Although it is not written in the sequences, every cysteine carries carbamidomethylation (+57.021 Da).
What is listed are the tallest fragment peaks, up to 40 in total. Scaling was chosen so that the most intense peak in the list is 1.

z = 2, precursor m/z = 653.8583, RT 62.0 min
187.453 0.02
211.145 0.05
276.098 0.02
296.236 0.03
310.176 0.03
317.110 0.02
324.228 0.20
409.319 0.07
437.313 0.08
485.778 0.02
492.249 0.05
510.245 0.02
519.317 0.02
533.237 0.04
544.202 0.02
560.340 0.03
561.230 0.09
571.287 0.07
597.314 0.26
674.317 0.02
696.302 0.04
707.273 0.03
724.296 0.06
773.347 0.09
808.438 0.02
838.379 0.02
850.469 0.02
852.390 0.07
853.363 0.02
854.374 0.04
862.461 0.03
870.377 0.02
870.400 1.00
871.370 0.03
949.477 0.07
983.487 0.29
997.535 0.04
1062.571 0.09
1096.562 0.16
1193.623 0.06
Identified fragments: b2 211.145, a3 296.236, y2 310.176, SDN internal 317.110, b3 324.228, a4 409.319, b4 437.313, y8++ 492.249, PSDNF internal 561.230, y4 571.287, y10++ 597.314, PSDNFY internal 724.296, y6 773.347, b8 850.469, y7-H2O 852.390, y7 870.400, y8 983.487, b9 997.535, y9 1096.562, y10 1193.623
Sequence: IPIIPSDNFYK
Reliability: firm
Alternative assignments: none in contention
Formula: C63H95N13O17
Mass error: +3.9 ppm
Share of listed intensity explained: 82%
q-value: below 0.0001
Residues whose order the peaks leave open: S6-D7, Y10-K11

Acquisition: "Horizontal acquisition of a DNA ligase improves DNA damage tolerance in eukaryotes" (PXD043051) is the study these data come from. The sample was sourced from Adineta vaga. The proteins had been digested by trypsin. These spectra were measured on timsTOF Pro.